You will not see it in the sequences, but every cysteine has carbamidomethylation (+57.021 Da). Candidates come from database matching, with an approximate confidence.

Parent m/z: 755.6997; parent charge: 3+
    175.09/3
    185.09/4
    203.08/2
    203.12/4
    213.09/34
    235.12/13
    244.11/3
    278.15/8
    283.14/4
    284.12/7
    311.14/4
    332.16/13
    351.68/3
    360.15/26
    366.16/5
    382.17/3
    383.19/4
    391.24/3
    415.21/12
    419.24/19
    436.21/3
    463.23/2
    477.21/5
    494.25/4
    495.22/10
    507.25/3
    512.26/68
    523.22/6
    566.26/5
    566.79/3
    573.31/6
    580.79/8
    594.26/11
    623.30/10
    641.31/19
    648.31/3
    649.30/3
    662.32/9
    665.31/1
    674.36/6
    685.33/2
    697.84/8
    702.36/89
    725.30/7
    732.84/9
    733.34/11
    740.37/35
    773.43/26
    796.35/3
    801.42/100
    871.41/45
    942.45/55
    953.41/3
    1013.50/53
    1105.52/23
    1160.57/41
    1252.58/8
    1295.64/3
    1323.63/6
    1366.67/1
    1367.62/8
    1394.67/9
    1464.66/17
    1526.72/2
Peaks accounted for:
278.15 y2 +MK
415.21 y3 +H
512.26 y4 +P
641.31 y5 +E
740.37 y6 +V
871.41 y7 +M
436.21 y7^2
942.45 y8 +A
1105.52 y9 +Y
1252.58 y10 +F
1367.62 y11 +D
1464.66 y12 +P
732.84 y12^2
419.24 b3 +RYV
573.31 b5 +PG
702.36 b6 +E
351.68 b6^2
801.42 b7 +V
1013.50 b9 +PD
507.25 b9^2
1160.57 b10 +F
580.79 b10^2
1323.63 b11 +Y
662.32 b11^2
1394.67 b12 +A
697.84 b12^2
494.25 y4-H2O
623.30 y5-H2O
685.33 b6-NH3
391.24 a3
674.36 a6
773.43 a7
1295.64 a11
1366.67 a12
175.09 AM-CO internal
185.09 PD-CO internal
203.08 AM internal
213.09 PD internal
235.12 PH internal
283.14 FY-CO internal
284.12 PGE internal
311.14 FY internal
360.15 PDF internal
366.16 PHM internal
382.17 FYA internal
383.19 VPGE internal
463.23 VEPH internal
523.22 PDFY internal
725.30 PDFYAM internal
733.34 y12^2 isotope
Possible peptides:
#1 RYVPGEVPDFYAMVEPHMK, almost certain
Modified residues: none
Elemental formula: C104H153N25O28S2
Calculated monoisotopic mass: 2264.0758 Da
Share of listed intensity explained: 92%
Bond coverage: 14 of 18
Precursor neutral mass: 2264.077 Da
Order not fixed by the main ion series: R1-V3, P4-G5, M18-K19

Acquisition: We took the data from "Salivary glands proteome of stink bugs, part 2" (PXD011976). Sampled organism(s): Nezara viridula. Salivary glands from four mature females dissected, crushed and sonicated in extraction buffer; reduced, alkylated, cleaned up with a 2D Clean-Up Kit, digested in solution with trypsin; LC-MS/MS on Q Exactive Plus, positive ion mode. Conditions of this sample: material: salivary glands; sex and stage: mature female; extract: soluble protein extract, trypsin digest. Proteolytic enzyme: trypsin. What were the spectra measured on? Q Exactive Plus.